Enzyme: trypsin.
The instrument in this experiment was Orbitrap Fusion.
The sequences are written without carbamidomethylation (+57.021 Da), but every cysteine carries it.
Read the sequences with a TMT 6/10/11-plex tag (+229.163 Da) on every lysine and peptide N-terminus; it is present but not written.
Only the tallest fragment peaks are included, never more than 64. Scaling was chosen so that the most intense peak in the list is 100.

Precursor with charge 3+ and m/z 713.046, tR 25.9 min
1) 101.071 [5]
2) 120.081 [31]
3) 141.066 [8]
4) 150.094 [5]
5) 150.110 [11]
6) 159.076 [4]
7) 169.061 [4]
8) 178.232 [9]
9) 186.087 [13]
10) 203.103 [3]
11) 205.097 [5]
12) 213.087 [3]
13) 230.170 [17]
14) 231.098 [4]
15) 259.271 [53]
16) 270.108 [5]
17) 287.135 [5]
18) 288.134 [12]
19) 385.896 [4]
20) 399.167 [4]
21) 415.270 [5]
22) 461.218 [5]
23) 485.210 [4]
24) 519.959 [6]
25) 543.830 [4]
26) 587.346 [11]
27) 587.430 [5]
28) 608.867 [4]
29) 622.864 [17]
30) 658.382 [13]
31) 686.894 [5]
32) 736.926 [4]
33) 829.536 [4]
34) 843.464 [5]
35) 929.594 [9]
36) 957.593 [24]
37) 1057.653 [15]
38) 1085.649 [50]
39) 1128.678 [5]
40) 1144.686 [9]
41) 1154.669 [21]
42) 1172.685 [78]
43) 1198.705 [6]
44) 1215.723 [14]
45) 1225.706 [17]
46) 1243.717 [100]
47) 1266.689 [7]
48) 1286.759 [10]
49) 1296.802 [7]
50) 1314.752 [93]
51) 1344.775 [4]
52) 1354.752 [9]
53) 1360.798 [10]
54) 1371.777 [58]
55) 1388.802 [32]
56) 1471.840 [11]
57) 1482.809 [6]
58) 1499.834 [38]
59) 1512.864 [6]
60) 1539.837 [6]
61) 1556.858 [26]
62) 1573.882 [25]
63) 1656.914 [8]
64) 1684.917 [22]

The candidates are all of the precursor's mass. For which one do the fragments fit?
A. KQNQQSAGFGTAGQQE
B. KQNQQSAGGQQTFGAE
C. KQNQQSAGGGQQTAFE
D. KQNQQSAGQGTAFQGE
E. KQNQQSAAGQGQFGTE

Pick E, KQNQQSAAGQGQFGTE. Matches among the b and y ions: 7 for A, 7 for B, 7 for C, 7 for D and 12 for E.

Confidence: 0.90
Peak labels: 101.071 Q immonium, 120.081 F immonium, 141.066 internal SA-H2O, 159.076 internal SA, 186.087 internal GQ, 205.097 internal FG, 230.170 whole tag, 231.098 y2-H2O, 287.135 internal QSA, 415.270 b3²⁺, 461.218 internal QGQF, 587.430 b1, 829.536 b3, 929.594 a4, 957.593 b4, 1057.653 a5, 1085.649 b5, 1144.686 a6, 1154.669 b6-H2O, 1172.685 b6, 1215.723 a7, 1225.706 b7-H2O, 1243.717 b7, 1286.759 a8, 1314.752 b8, 1354.752 b9-NH3, 1371.777 b9, 1471.840 a10, 1482.809 b10-NH3, 1499.834 b10, 1539.837 b11-NH3, 1556.858 b11, 1656.914 a12, 1684.917 b12